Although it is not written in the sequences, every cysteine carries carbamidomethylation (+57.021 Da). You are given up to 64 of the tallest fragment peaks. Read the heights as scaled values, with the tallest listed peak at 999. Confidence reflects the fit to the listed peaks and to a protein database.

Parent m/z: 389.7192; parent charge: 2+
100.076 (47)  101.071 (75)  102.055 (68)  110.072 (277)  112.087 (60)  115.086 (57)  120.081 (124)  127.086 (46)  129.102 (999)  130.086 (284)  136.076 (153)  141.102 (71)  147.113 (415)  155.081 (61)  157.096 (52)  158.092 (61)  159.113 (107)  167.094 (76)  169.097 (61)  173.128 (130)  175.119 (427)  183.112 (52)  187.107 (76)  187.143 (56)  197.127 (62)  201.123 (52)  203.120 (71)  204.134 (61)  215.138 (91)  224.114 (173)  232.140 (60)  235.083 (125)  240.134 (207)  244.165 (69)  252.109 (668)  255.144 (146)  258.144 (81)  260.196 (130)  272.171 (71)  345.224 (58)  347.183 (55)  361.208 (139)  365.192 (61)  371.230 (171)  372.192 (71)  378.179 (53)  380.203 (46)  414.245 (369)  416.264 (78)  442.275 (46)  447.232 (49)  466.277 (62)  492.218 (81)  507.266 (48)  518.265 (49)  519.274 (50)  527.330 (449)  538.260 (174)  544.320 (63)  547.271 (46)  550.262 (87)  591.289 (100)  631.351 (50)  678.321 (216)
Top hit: GGHIAAPR 0.98
Modified residues: none; Monoisotopic mass: 777.4246 Da; Mass error: -0.9 ppm; Explained intensity: 37%; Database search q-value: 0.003; Protein: Pulmonary surfactant-associated protein A (Sftpa1, P35242); Position in protein: 159-166; Neutral mass: 777.424 Da; Specificity: one end was not made by the enzyme
Peaks accounted for:
100.076 (47)[?]  101.071 (75)[?]  102.055 (68)[?]  110.072 (277)[imm H]  112.087 (60)[imm R-NH3]  115.086 (57)[?]  120.081 (124)[?]  127.086 (46)[?]  129.102 (999)[?]  130.086 (284)[?]  136.076 (153)[?]  141.102 (71)[?]  147.113 (415)[?]  155.081 (61)[?]  157.096 (52)[?]  158.092 (61)[y1-NH3]  159.113 (107)[?]  167.094 (76)[?]  169.097 (61)[?]  173.128 (130)[?]  175.119 (427)[y1]  183.112 (52)[?]  187.107 (76)[?]  187.143 (56)[?]  197.127 (62)[?]  201.123 (52)[?]  203.120 (71)[?]  204.134 (61)[?]  215.138 (91)[?]  224.114 (173)[a3]  232.140 (60)[?]  235.083 (125)[?]  240.134 (207)[internal AAP]  244.165 (69)[?]  252.109 (668)[b3]  255.144 (146)[y2-NH3]  258.144 (81)[?]  260.196 (130)[?]  272.171 (71)[y2]  345.224 (58)[?]  347.183 (55)[b4-H2O]  361.208 (139)[y7++]  365.192 (61)[b4]  371.230 (171)[?]  372.192 (71)[?]  378.179 (53)[?]  380.203 (46)[?]  414.245 (369)[y4]  416.264 (78)[?]  442.275 (46)[?]  447.232 (49)[?]  466.277 (62)[?]  492.218 (81)[?]  507.266 (48)[b6]  518.265 (49)[?]  519.274 (50)[?]  527.330 (449)[y5]  538.260 (174)[?]  544.320 (63)[?]  547.271 (46)[?]  550.262 (87)[?]  591.289 (100)[?]  631.351 (50)[?]  678.321 (216)[?]

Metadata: organism=Mus musculus. Sample conditions: genotype: wild type; material: lung; extract: integral membrane fraction (carbonate-extracted); time: adult. Digestion of the proteins employed trypsin.